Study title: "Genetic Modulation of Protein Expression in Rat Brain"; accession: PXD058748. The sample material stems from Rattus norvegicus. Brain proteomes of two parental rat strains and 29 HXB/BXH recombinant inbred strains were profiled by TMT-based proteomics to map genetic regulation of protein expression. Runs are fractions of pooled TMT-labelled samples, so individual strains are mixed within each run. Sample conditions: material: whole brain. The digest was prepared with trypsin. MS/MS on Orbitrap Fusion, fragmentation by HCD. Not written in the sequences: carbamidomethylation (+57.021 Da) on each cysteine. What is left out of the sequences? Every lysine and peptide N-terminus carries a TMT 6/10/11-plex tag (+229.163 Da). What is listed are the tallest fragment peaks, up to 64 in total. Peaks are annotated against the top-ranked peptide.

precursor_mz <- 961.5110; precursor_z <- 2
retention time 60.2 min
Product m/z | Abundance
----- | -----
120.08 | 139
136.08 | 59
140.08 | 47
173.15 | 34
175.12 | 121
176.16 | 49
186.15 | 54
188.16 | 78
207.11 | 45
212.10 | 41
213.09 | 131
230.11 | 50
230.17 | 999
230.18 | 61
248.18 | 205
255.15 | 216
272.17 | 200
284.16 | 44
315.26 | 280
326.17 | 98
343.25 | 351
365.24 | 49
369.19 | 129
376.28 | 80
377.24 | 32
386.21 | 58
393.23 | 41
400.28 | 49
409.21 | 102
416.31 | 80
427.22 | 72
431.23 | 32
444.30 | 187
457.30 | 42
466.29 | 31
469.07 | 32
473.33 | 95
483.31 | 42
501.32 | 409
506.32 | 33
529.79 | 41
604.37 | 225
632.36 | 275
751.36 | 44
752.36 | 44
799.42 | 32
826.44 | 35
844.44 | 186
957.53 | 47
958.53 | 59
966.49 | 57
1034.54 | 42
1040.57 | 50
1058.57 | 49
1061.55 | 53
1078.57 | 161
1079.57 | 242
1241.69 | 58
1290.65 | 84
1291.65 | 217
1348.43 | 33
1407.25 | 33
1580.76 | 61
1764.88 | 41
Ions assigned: immonium F at 120.08, y1 at 175.12, int(NP) at 212.10, int(PD) at 213.09, cleaved tag at 230.17, y2-NH3 at 255.15, y2 at 272.17, a1 at 315.26, int(PDL) at 326.17, b1 at 343.25, y3-NH3 at 369.19, y3 at 386.21, a2 at 416.31, int(PDLT) at 427.22, b2 at 444.30, a3 at 473.33, b3-H2O at 483.31, b3 at 501.32, a4 at 604.37, b4 at 632.36, y6 at 751.36, b6-H2O at 826.44, b6 at 844.44, b7 at 957.53, b8-H2O at 1040.57, b8 at 1058.57, y9-NH3 at 1061.55, y9 at 1078.57, y11 at 1290.65
What it could be:
* LTGMPDLTLSFMNPR	99%
Modified residues: only the fixed ones
Calculated monoisotopic mass: 1921.0004 Da
Explained intensity: 69%
Protein: AP-3 complex subunit mu-2 (Ap3m2, P53678)
Location: 212-226
Species: Rattus norvegicus
Measured neutral mass: 1921.007 Da